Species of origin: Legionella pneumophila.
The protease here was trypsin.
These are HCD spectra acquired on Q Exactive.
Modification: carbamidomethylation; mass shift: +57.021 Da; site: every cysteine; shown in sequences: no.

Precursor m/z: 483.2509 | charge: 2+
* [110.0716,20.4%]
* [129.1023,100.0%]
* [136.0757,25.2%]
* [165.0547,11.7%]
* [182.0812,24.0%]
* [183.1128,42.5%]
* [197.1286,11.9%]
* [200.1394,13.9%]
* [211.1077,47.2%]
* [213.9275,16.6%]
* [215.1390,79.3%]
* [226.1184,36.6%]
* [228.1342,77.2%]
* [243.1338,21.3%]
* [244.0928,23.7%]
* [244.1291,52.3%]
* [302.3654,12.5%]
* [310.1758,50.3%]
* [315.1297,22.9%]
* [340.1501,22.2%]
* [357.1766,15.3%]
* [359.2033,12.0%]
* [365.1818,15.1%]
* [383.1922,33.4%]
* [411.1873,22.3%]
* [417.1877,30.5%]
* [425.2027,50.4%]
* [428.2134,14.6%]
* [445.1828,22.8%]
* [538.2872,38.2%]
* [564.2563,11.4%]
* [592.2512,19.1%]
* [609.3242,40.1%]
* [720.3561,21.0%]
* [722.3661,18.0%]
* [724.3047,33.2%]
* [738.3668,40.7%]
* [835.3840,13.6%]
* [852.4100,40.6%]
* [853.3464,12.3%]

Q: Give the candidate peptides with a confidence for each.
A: INELYSIN (strong)

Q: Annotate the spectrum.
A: 136.0757 = Imm-Y | 200.1394 = a2 | 211.1077 = b2-17 | 228.1342 = b2 | 340.1501 = b3-17 | 357.1766 = b3 | 609.3242 = y5 | 720.3561 = b6 | 738.3668 = y6 | 835.3840 = y7-17 | 852.4100 = y7

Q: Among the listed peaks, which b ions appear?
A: b2, b3 and b6.

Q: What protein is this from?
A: General secretion pathway protein GspM (C3928_09435, A0A2S6EYL8), residues 125 to 132; the same sequence is also encoded elsewhere (other genes: 1).